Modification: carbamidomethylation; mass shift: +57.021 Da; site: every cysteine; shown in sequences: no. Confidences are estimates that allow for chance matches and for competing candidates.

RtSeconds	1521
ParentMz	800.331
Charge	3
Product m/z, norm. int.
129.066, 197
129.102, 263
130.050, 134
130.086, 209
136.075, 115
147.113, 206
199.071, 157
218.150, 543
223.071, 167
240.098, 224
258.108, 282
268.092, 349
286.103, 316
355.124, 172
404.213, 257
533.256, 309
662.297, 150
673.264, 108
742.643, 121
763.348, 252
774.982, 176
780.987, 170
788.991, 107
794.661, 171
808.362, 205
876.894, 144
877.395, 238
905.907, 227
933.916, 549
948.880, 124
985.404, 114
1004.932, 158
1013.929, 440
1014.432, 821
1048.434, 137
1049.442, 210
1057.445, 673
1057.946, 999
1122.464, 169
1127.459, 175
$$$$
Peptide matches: {"(+42.01)-NESCGGHFREEYQTEEGEAK": 0.85, "another sequence or form": 0.15}
Mods: acetylation on the N-terminus; Intensity explained: 78%; Bonds covered: 12 of 19; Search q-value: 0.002; Source protein: succinate dehydrogenase (sdhA, A0A0S3UKA6); Position in protein: 598-617; Taxon: Prevotella intermedia; Neutral mass: 2397.971 Da; Order not fixed by the main ion series: N1-E2, F8-E11, Y12-Q13, G17-E18
Fragment annotation:
  1057.946 y(18)++ 13C
  1014.432 y(17)++ 13C
  1057.445 y(18)++
  933.916 y(16)++
  218.150 y(2)
  1013.929 y(17)++
  268.092 b(2)-H2O
  286.103 b(2)
  533.256 y(5)
  258.108 a(2)
  129.102 y(1)-H2O
  404.213 y(4)
  763.348 y(7)
  877.395 y(14)++ 13C
  130.086 y(1)-NH3
  147.113 y(1)
  808.362 y(13)++
  129.066 a(1)
  355.124 b(3)-H2O
  794.661 prec-NH3+++
  1004.932 y(17)-H2O++
  662.297 y(6)
  876.894 y(14)++
  1048.434 y(18)-H2O++
  136.075 Imm-Y
  673.264 b(11)++

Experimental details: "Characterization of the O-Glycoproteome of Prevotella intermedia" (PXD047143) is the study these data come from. The sample was sourced from Prevotella intermedia ATCC 25611 = DSM 20706. Digestion: trypsin. MS instrument: Orbitrap Fusion Lumos.